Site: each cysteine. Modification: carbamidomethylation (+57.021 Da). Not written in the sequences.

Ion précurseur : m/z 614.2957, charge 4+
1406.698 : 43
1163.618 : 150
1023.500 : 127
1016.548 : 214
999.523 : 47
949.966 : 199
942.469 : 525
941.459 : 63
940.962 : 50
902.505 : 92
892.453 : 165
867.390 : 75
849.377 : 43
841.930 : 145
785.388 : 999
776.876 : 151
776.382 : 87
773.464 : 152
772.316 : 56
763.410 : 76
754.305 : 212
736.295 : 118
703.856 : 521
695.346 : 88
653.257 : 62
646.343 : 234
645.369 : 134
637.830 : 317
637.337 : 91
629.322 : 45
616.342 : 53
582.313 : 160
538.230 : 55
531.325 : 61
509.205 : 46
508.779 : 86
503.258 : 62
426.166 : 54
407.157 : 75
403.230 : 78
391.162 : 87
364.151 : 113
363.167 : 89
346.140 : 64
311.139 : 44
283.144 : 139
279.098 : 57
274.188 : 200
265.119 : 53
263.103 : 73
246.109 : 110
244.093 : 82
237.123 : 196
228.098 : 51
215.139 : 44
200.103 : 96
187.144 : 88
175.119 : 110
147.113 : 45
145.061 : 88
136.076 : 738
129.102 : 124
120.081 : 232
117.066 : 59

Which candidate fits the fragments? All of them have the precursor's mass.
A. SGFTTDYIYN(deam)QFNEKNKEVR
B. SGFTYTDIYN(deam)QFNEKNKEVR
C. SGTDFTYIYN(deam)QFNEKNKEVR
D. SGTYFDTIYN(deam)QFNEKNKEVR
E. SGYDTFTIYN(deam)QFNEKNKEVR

D

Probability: 98%
Peaks accounted for: 117.066 is a2+, 120.081 is immonium F, 136.076 is immonium Y, 145.061 is b2+, 175.119 is y1+, 187.144 is TI-CO internal, 215.139 is TI internal, 228.098 is b3-H2O+, 237.123 is TY-CO internal, 244.093 is N(deam)Q internal, 246.109 is b3+, 263.103 is FD internal, 265.119 is TY internal, 274.188 is y2+, 279.098 is YN(deam) internal, 283.144 is YF-CO internal, 311.139 is YF internal, 346.140 is FDT-H2O internal, 364.151 is FDT internal, 391.162 is b4-H2O+, 403.230 is y3+, 407.157 is YN(deam)Q internal, 426.166 is YFD internal, 508.779 is y8++, 531.325 is y4+, 538.230 is b5-H2O+, 582.313 is y9++, 637.337 is y10-H2O++, 637.830 is y10-NH3++, 645.369 is y5+, 646.343 is y10++, 653.257 is b6-H2O+, 695.346 is y11-NH3++, 703.856 is y11++, 754.305 is b7-H2O+, 772.316 is b7+, 773.464 is y6+, 776.382 is y12-H2O++, 776.876 is y12-NH3++, 785.388 is y12++, 841.930 is y13++, 867.390 is b8-H2O+, 892.453 is y14++, 902.505 is y7+, 940.962 is y15-H2O++, 941.459 is y15-NH3++, 949.966 is y15++, 999.523 is y8-NH3+, 1016.548 is y8+, 1023.500 is y16++, 1163.618 is y9+, 1406.698 is y11+